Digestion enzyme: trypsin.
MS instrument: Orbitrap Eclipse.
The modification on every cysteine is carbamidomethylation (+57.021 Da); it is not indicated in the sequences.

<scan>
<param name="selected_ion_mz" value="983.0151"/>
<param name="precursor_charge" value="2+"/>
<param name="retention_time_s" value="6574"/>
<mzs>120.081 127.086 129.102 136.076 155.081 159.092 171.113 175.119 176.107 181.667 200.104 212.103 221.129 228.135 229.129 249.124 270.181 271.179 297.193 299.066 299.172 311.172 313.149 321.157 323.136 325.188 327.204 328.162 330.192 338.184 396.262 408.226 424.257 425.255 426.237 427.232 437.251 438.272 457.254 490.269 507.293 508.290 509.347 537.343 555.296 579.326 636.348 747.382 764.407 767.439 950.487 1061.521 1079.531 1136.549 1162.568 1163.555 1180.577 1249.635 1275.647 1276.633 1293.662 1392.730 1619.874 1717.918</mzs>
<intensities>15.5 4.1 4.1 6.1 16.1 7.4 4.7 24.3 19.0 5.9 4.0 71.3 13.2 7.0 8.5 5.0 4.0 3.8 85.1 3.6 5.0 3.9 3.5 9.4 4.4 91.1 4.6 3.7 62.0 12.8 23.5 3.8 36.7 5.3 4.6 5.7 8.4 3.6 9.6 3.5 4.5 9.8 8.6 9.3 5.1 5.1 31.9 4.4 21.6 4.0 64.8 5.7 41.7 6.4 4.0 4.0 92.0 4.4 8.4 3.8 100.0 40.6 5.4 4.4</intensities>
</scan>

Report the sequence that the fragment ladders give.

With a charge of 2+, the precursor at m/z 983.0151 amounts to 1964.016 Da as a neutral molecule.

We read the y series from the C-terminus, starting from water plus a proton (19.018):
y1 175.119: +156.101 = R
y2 338.184: +163.065 = Y
y3 437.251: +99.067 = V
y4 508.290: +71.039 = A
y5 579.326: +71.036 = A
y6 636.348: +57.022 = G
y7 764.407: +128.059 = Q
y8 950.487: +186.080 = W
y9 1079.531: +129.044 = E
y10 1180.577: +101.046 = T
y11 1293.662: +113.085 = L/I
y12 1392.730: +99.068 = V
End of the y ladder to MH+: 572.29 = a stretch that the mass alone does not identify

So far the sequence reads <572.29>VLTEWQGAAVYR, with masses in place of the unread parts. Leu and Ile weigh the same, so both are written L.

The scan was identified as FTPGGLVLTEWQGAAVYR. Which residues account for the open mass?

572.29: FTPGGL, 572.296 by calculation
Peptide mass: 1964.016 Da (calculated).

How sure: 0.99
Marked peaks: 120.081 imm F, 127.086 int. PG-CO, 136.076 imm Y, 155.081 int. PG, 159.092 imm W, 171.113 int. GL, 175.119 y(1), 200.104 int. GAA, 212.103 int. PGG, 221.129 a(2), 228.135 int. GGL, 249.124 b(2), 270.181 int. GLV, 299.172 int. GAAV, 313.149 int. TPGG, 321.157 y(2)-NH3, 325.188 int. PGGL, 327.204 int. GGLV, 328.162 int. QGAA, 338.184 y(2), 424.257 int. PGGLV, 437.251 y(3), 508.290 y(4), 537.343 int. PGGLVL, 555.296 b(6)-H2O, 579.326 y(5), 636.348 y(6), 747.382 y(7)-NH3, 764.407 y(7), 950.487 y(8), 1061.521 y(9)-H2O, 1079.531 y(9), 1162.568 y(10)-H2O, 1163.555 y(10)-NH3, 1180.577 y(10), 1275.647 y(11)-H2O, 1276.633 y(11)-NH3, 1293.662 y(11), 1392.730 y(12)